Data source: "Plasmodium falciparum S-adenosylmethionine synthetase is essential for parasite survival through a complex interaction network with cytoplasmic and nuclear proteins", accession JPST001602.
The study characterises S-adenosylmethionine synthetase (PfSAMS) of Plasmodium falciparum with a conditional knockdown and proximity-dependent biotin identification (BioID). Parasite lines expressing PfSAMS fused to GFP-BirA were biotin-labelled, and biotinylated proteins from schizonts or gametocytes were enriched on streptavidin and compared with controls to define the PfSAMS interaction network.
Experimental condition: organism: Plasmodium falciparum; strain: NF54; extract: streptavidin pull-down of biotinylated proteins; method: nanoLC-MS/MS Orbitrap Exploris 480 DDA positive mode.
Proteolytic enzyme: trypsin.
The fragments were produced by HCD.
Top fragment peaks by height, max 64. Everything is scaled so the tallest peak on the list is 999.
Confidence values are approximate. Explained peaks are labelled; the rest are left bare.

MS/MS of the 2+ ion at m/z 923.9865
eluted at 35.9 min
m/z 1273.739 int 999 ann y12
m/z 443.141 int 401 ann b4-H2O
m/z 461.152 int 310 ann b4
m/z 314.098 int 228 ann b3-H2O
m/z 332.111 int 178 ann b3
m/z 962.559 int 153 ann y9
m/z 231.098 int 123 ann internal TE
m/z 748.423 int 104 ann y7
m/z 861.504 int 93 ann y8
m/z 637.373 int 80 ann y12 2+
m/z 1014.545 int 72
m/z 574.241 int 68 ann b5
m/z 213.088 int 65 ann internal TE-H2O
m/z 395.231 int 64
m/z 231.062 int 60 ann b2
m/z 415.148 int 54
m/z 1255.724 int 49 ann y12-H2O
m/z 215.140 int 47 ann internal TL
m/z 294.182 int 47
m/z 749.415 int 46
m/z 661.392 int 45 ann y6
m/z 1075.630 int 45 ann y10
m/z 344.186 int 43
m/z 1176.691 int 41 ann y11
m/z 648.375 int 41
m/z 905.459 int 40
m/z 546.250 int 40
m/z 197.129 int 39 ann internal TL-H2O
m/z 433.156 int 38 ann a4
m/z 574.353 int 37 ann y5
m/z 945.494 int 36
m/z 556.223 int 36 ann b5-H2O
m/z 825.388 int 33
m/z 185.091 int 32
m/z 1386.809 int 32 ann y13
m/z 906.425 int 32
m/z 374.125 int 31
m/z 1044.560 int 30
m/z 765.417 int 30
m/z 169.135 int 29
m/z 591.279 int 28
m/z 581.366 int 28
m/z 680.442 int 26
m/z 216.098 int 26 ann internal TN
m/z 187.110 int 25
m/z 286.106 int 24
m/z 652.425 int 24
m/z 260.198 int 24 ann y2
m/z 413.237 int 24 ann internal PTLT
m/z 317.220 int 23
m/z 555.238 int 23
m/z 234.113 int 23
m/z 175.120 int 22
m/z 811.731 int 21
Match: DDTEIPTLTISSTNVLK 0.99
Modifications: none | Molecular formula: C79H135N19O31 | Bonds covered: 12 of 16 | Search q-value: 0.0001 | Observed mass: 1845.958 Da